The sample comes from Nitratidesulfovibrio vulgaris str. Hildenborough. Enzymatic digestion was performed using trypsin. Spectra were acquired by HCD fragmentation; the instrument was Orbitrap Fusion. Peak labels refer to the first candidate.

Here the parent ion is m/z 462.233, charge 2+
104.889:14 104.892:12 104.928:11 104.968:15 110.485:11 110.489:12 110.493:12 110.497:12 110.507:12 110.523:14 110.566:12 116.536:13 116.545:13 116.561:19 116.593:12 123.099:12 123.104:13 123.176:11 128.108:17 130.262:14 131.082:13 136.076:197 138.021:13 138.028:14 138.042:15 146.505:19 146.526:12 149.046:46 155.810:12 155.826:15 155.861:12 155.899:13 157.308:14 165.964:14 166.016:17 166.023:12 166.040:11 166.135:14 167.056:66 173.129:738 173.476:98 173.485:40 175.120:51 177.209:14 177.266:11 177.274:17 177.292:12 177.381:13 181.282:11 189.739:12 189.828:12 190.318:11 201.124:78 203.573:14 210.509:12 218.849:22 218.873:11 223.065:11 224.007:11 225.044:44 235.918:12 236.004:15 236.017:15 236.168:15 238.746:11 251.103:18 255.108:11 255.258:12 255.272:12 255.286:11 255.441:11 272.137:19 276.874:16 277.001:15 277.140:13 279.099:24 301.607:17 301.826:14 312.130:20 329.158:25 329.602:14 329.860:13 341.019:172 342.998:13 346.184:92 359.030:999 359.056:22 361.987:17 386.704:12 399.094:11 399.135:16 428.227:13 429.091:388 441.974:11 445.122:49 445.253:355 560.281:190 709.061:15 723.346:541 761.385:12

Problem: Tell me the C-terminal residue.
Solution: That is arginine (R).

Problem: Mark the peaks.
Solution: y1 at 175.120, y3 at 346.184, y4 at 445.253, y5 at 560.281, y6 at 723.346, b2 at 201.124, y2-NH3 at 272.137, y3-NH3 at 329.158, y4-NH3 at 428.227, a2 at 173.129, internal-YD-CO at 251.103, internal-YD at 279.099, imm(Y) at 136.076

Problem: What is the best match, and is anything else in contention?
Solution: SIYDVGNR
Confidence in the match: secure

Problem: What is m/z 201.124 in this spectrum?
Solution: The peak at m/z 201.124 belongs to b2, i.e. the first 2 residues (SI), charge 1+.

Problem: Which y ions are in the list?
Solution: y1, y3, y4, y5 and y6.

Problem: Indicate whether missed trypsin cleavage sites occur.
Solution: Zero.

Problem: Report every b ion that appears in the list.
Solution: b2.